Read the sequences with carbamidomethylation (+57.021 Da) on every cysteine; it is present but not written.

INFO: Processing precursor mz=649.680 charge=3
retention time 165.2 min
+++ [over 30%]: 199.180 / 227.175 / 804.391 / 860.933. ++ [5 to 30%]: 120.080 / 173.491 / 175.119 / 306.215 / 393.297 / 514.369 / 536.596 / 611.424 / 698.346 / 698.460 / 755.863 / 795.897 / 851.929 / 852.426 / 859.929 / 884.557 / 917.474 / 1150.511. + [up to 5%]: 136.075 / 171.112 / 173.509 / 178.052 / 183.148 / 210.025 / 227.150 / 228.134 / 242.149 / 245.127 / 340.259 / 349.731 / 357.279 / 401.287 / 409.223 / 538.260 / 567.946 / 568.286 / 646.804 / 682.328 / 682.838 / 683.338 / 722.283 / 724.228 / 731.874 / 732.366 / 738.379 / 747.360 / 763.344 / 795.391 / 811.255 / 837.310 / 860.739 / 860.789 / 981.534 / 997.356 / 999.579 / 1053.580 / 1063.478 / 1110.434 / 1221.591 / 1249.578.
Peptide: LILPDCVDDSVSPIILR with a sodium ion in place of a proton (+21.982 Da); the site is not settled
ID confidence: high
Could also be: none
Measured neutral mass: 1946.018 Da
What each peak is: {"175.12": "y1", "199.18": "a2", "227.18": "b2", "306.22": "y5 2+", "340.26": "b3", "349.73": "y6 2+", "401.29": "y3", "514.37": "y4", "536.60": "y14 3+", "611.42": "y5", "698.35": "y12 2+", "698.46": "y6", "747.36": "y13-NH3 2+", "755.86": "y13 2+", "795.39": "y14-H2O 2+", "804.39": "y14 2+", "851.93": "y15-H2O 2+", "852.43": "y15-NH3 2+", "860.93": "y15 2+", "884.56": "y8", "917.47": "y16 2+", "999.58": "y9", "1063.48": "b9", "1150.51": "b10", "1249.58": "b11"}

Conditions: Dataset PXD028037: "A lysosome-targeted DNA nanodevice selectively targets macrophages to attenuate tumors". The material is from Mus musculus. For digestion, trypsin was used. Acquisition details: instrument Orbitrap Fusion Lumos, fragmentation HCD.